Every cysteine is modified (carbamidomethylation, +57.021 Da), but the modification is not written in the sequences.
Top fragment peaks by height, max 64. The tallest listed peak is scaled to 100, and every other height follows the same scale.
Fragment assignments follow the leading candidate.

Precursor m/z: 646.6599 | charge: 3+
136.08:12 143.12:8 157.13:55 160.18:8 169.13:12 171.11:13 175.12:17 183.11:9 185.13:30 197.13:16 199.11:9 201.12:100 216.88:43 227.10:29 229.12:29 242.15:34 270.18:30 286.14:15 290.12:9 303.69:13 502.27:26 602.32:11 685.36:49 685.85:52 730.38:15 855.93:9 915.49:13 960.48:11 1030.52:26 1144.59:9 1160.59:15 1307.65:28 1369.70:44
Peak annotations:
mz,ion
175.12,y1 +R
602.32,y5
960.48,y8 +DKD
1160.59,y10 +SL
1307.65,y11 +F
229.12,b2 +DL
286.14,b3 +G
201.12,a2
290.12,GMT internal
Matches:
1. DLGMTIFSLDKDQEIGR | 90%
Precursor mass error: +0.7 ppm; Backbone bonds with an ion: 7 of 16; Source protein: Cupin type-2 domain-containing protein (SMU_1300c, Q8DTN3); Location: 36-52; Measured neutral mass: 1936.958 Da; Residues the ladder does not order: D1-L2, M4-I6, S8-L9, D10-D12, Q13-G16

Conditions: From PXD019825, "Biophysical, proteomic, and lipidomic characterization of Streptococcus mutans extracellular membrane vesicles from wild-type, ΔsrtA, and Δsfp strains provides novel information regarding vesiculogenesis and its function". organism=Streptococcus mutans serotype C. Experimental condition: material: cytoplasmic membrane; medium: Terleckyj defined medium; genotype: sfp deletion. Proteins were digested with trypsin. Instrument of acquisition: Q Exactive HF.